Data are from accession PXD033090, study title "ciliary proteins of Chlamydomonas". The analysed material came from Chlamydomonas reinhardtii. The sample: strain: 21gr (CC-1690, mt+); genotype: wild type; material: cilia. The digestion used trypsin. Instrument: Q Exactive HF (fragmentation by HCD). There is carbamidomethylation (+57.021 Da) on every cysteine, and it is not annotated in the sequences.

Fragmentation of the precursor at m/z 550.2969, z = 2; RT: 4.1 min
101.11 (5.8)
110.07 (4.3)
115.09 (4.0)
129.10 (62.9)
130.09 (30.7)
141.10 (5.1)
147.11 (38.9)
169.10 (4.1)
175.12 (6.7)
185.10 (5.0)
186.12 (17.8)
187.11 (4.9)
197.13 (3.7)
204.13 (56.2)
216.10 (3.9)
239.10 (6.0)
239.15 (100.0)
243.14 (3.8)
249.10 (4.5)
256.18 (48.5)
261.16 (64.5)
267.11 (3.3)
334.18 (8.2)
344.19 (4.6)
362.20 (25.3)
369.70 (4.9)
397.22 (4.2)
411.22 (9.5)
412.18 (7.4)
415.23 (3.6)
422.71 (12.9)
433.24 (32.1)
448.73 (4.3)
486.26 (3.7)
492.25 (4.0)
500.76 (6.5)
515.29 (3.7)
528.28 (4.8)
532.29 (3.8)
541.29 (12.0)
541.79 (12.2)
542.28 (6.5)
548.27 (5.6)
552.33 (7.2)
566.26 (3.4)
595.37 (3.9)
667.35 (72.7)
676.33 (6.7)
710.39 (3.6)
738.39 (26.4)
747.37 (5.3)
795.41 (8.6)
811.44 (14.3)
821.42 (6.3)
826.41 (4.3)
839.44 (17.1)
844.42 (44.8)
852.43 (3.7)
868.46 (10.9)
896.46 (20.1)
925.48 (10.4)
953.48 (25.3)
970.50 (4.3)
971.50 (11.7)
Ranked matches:
#1 VRPAGADATGGK (very strong)
Mods: none | Molecular formula: C45H78N16O16 | Calculated monoisotopic mass: 1098.5782 Da | Mass error: +1.0 ppm | Share of listed intensity explained: 89% | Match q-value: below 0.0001 | From protein: Outer dynein arm protein 1 (ODA1, A8JF70) | Residues: 534-545 | Measured neutral mass: 1098.579 Da | Order not fixed by the main ion series: P3-A4, G5-A6
Assigned peaks: y1 +K = 147.11, y2 +G = 204.13, y3 +G = 261.16, y4 +T = 362.20, y5 +A = 433.24, y6 +D = 548.27, y8 +GA = 676.33, y10 +PA = 844.42, y10^2 = 422.71, y11^2 +R = 500.76, b2 +VR = 256.18, b6 = 552.33, b7 +D = 667.35, b7^2 = 334.18, b8 +A = 738.39, b8^2 = 369.70, b9 +T = 839.44, b10 +G = 896.46, b10^2 = 448.73, b11 +G = 953.48, y1-H2O = 129.10, y1-NH3 = 130.09, y2-H2O = 186.12, y2-NH3 = 187.11, y3-H2O = 243.14, y4-H2O = 344.19, y5-H2O = 415.23, y10-H2O = 826.41, y11-NH3^2 = 492.25, b2-NH3 = 239.15, b9-H2O = 821.42, b9-H2O^2 = 411.22, a8 = 710.39, a9 = 811.44, a10 = 868.46, a11 = 925.48, precursor-H2O^2 = 541.29, precursor-NH3^2 = 541.79, PA-CO internal = 141.10, PA internal = 169.10, TGG internal = 216.10, PAGAD internal = 412.18, imm(K) = 101.11